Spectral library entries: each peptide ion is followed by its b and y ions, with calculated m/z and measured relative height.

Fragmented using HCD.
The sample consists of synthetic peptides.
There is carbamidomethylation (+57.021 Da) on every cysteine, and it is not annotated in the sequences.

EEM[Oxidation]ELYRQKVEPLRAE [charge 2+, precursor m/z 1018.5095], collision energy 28
BEGIN PEAKS
259.092 7 "b2"
375.199 7 "y3"
585.336 100 "y5"
613.354 9 "y10²⁺"
694.886 6 "y11²⁺"
751.428 46 "y12²⁺"
815.949 10 "y13²⁺"
889.467 67 "y14²⁺"
909.464 33 "b14²⁺"
941.541 13 "y8"
944.983 40 "b15²⁺"
953.988 84 "y15²⁺"
1069.600 18 "y9"
1451.683 35 "b11"
END PEAKS

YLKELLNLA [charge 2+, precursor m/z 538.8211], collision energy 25
BEGIN PEAKS
203.139 32 "y2"
277.155 18 "b2"
317.182 7 "y3"
380.734 2 "b6²⁺"
405.250 2 "b3"
430.266 4 "y4"
437.755 39 "b7²⁺"
494.297 23 "b8²⁺"
534.292 4 "b4"
647.376 11 "b5"
760.460 26 "b6"
800.488 32 "y7"
874.503 100 "b7"
913.572 5 "y8"
987.587 4 "b8"
END PEAKS

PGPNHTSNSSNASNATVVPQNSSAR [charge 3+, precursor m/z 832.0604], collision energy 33
BEGIN PEAKS
155.081 6 "b2"
175.119 5 "y1"
366.177 3 "b4"
380.191 16 "y7²⁺"
429.725 5 "y8²⁺"
490.215 3 "b10²⁺"
534.263 6 "y5"
547.237 5 "b11²⁺"
582.755 12 "b12²⁺"
626.271 4 "b13²⁺"
683.293 13 "b14²⁺"
718.811 13 "b15²⁺"
759.374 100 "y7"
805.359 4 "b8"
858.443 39 "y8"
892.391 5 "b9"
957.511 22 "y9"
1058.559 21 "y10"
1093.466 4 "b11"
1129.596 7 "y11"
1243.639 6 "y12"
1251.535 6 "b13"
END PEAKS

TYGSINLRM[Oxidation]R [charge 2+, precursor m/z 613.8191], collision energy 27
BEGIN PEAKS
175.119 100 "y1"
265.118 93 "b2"
322.140 28 "b3"
353.195 22 "y5²⁺"
409.172 31 "b4"
409.737 22 "y6²⁺"
481.764 49 "y8²⁺"
563.295 22 "y9²⁺"
905.484 33 "b8"
962.520 20 "y8"
1052.519 35 "b9"
END PEAKS

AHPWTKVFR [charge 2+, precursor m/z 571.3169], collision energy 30
BEGIN PEAKS
175.119 5 "y1"
209.103 62 "b2"
306.156 1 "b3"
418.742 1 "y6²⁺"
421.256 1 "y3"
467.269 35 "y7²⁺"
492.235 1 "b4"
535.798 3 "y8²⁺"
549.351 2 "y4"
650.398 8 "y5"
836.478 6 "y6"
933.531 100 "y7"
END PEAKS

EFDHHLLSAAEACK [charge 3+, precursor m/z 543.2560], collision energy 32
BEGIN PEAKS
147.113 87 "y1"
307.143 39 "y2"
378.181 45 "y3"
446.719 27 "b7²⁺"
507.223 50 "y4"
525.754 34 "b9²⁺"
578.260 78 "y5"
649.297 52 "y6"
666.263 60 "b5"
676.325 22 "y12²⁺"
736.329 100 "y7"
779.347 54 "b6"
END PEAKS

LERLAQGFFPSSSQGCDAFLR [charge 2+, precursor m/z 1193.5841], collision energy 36
BEGIN PEAKS
175.119 57 "y1"
243.134 7 "b2"
399.235 18 "b3"
506.309 100 "y4"
711.415 9 "b6"
838.380 9 "y15²⁺"
838.388 9 "y7"
915.505 17 "b8"
1053.478 7 "y9"
1062.573 35 "b9"
1072.521 18 "y19²⁺"
1324.595 39 "y12"
1471.663 9 "y13"
1675.753 11 "y15"
1880.860 25 "b17"
END PEAKS

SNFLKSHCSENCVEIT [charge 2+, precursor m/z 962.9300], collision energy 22
BEGIN PEAKS
349.151 2 "b3"
362.192 1 "y3"
462.235 4 "b4"
732.803 3 "b12²⁺"
782.338 18 "b13²⁺"
814.421 1 "b7"
846.859 61 "b14²⁺"
862.393 2 "y14²⁺"
903.401 100 "b15²⁺"
974.451 3 "b8"
1111.439 1 "y9"
1190.526 2 "b10"
1304.569 1 "b11"
1335.530 3 "y11"
1464.599 1 "b12"
END PEAKS